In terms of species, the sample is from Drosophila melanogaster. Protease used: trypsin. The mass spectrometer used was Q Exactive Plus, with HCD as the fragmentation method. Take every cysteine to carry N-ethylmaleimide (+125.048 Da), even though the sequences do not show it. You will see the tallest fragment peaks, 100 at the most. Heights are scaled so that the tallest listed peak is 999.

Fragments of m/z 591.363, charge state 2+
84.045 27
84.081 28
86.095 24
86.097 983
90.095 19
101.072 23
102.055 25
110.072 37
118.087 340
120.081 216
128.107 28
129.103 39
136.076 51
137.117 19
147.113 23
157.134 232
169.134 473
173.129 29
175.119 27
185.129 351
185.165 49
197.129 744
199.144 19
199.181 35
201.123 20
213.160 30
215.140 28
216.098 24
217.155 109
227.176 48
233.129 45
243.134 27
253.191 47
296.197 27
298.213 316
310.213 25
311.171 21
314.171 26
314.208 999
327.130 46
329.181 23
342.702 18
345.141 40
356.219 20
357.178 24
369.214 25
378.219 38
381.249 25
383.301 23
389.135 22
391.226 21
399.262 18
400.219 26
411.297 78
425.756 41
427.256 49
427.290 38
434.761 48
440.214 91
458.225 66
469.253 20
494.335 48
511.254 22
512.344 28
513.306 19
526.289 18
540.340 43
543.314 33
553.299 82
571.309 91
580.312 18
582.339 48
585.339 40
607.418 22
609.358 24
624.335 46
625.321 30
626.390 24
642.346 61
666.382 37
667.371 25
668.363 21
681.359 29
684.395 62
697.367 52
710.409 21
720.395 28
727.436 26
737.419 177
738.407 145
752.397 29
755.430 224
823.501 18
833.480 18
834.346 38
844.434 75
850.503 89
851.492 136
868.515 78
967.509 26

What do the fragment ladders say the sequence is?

For the precursor at m/z 591.363 in charge state 2+, the neutral mass is 1180.711 Da.

y series, read from the C-terminus, starting from water plus a proton (19.018):
y1 118.087: +99.069 = V
y2 217.155: +99.068 = V
y3 314.208: +97.053 = P
y4 427.290: +113.082 = L/I
MH+ minus the last y ion: 754.43 = a gap of unknown composition

Reading from the N-terminal end, the b series starts at a proton (1.007):
b2 185.129: +184.122 = a gap consistent with A + L/I
b3 298.213: +113.084 = L/I
b4 411.297: +113.084 = L/I
b5 540.340: +129.043 = E
b7 755.430: +215.090 = a gap consistent with N + T, or Q + S
b8 868.515: +113.085 = L/I
From the final b ion to the full peptide (MH+, water subtracted): 295.19 = a gap of unknown composition

So far the sequence reads <gap 184.122>LLE<gap 215.090>LPVV, with masses in place of the unread parts. I and L are not distinguished.

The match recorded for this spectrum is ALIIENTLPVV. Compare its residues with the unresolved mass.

- AL: calculated 184.121, observed 184.122
- NT: calculated 215.091, observed 215.090
Its calculated mass is 1180.707 Da, and the precursor gives 1180.711.

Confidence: 99%
Identified fragments: imm E-H2O 84.05, imm L/I 86.10, imm E 102.06, y1 118.09, a2 157.13, int. PV-CO 169.13, b2 185.13, int. PV 197.13, y2-H2O 199.14, int. LI-CO 199.18, int. TL 215.14, int. NT 216.10, y2 217.16, int. LI 227.18, int. IE 243.13, y3-H2O 296.20, b3 298.21, int. LPV 310.21, int. NTL-H2O 311.17, y3 314.21, int. ENT-H2O 327.13, int. NTL 329.18, int. ENT 345.14, int. IIE 356.22, int. IEN 357.18, a4 383.30, b4 411.30, y4 427.29, int. IENT 458.23, a5 512.34, b5 540.34, a7 727.44, b7-H2O 737.42, b7-NH3 738.41, b7 755.43, b8-H2O 850.50, b8-NH3 851.49, b8 868.52